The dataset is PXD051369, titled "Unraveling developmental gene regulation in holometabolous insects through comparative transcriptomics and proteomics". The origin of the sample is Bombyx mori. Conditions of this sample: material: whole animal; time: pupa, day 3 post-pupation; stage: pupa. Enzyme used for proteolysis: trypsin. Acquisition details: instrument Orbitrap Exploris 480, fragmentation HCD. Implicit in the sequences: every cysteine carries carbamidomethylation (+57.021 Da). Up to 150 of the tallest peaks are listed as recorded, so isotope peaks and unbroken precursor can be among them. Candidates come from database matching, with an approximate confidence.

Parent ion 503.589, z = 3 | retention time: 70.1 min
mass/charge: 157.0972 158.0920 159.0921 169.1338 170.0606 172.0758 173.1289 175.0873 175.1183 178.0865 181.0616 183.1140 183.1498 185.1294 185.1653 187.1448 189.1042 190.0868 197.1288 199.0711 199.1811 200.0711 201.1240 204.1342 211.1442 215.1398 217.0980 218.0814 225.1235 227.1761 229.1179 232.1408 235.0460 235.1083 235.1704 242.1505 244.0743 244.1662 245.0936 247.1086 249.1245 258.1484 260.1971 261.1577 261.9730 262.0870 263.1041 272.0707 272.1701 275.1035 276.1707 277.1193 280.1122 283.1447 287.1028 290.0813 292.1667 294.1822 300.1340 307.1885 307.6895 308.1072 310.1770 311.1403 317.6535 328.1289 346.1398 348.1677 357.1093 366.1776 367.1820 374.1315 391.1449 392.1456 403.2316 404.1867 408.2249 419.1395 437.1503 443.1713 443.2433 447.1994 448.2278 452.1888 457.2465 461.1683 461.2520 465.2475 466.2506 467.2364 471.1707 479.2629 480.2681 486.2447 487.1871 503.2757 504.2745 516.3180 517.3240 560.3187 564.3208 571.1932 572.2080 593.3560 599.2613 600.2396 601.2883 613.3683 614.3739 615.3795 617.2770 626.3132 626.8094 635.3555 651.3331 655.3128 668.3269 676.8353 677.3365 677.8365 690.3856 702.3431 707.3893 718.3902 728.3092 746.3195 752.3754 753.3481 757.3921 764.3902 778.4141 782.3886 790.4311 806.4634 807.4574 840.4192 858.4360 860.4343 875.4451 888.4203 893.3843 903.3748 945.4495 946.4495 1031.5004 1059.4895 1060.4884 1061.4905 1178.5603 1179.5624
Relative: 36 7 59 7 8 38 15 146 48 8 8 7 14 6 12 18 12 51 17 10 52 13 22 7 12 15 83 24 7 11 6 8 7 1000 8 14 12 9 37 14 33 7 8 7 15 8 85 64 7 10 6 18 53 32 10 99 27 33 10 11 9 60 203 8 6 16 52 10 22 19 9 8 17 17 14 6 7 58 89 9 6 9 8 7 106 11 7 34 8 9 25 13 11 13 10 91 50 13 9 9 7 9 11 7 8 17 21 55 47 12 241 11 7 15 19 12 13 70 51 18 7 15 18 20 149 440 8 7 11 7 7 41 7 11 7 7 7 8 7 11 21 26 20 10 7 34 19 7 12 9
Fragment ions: 294.1822 y2, 408.2249 y3, 465.2475 y4, 651.3331 y5, 752.3754 y6, 626.3132 y10^2, 676.8353 y11^2, 157.0972 b2, 258.1484 b3, 757.3921 b7, 858.4360 b8, 276.1707 y2-18, 317.6535 y5-17^2, 668.3269 y11-17^2, 840.4192 b8-18, 159.0921 W immonium, 466.2506 y4 13C, 626.8094 y10^2 13C, 677.3365 y11^2 13C, 677.8365 y11^2 13C2
Matches:
1) GVTLRDDTWGNFK (strong)
Share of listed intensity explained: 8%
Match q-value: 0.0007
Measured neutral mass: 1507.745 Da
Residues the ladder does not order: G1-V2, L4-D7, F12-K13
Likely interfering peptide: EVHIINTSPLVER [z=3] - 175.1183 y1, 229.1179 b2, 366.1776 b3, 403.2316 y3, 479.2629 b4, 516.3180 y4, 613.3683 y5